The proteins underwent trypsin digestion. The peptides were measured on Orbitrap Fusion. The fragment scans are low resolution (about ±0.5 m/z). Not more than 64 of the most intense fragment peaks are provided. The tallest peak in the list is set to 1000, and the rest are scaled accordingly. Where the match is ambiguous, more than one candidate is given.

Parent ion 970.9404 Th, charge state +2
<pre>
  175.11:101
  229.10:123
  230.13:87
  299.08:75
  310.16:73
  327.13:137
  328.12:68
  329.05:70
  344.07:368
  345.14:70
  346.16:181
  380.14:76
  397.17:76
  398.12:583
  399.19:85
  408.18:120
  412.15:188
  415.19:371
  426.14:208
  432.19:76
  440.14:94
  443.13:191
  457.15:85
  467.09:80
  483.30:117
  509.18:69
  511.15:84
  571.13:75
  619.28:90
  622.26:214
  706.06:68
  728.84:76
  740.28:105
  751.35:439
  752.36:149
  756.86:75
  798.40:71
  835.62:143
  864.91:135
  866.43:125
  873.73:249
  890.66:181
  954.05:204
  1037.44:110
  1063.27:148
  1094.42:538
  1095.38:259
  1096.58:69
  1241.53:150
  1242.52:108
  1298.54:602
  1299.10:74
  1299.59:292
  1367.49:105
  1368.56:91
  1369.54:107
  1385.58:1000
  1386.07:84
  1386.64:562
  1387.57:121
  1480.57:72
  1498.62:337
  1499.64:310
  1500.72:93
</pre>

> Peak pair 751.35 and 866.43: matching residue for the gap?
Gap: 115.08 | Match: aspartate (D) | Residue mass: 115.03

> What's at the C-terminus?
The residue is arginine (R).

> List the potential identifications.
GGNDVISGFGGNDELYGNR (near certain, 99%)

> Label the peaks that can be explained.
* 175.11 = y1
* 346.16 = y3
* 509.18 = y4
* 622.26 = y5
* 751.35 = y6
* 866.43 = y7
* 1037.44 = y9
* 1094.42 = y10
* 1241.53 = y11
* 1298.54 = y12
* 1385.58 = y13
* 1498.62 = y14
* 229.10 = b3
* 344.07 = b4
* 443.13 = b5
* 329.05 = y3-NH3
* 1367.49 = y13-H2O
* 1480.57 = y14-H2O
* 327.13 = b4-NH3
* 426.14 = b5-NH3
* 415.19 = a5
* 752.36 = y6 M+1
* 1095.38 = y10 M+1
* 1242.52 = y11 M+1
* 1499.64 = y14 M+1

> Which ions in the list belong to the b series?
b3, b4 and b5.

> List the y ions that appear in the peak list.
y1, y3, y4, y5, y6, y7, y9, y10, y11, y12, y13 and y14.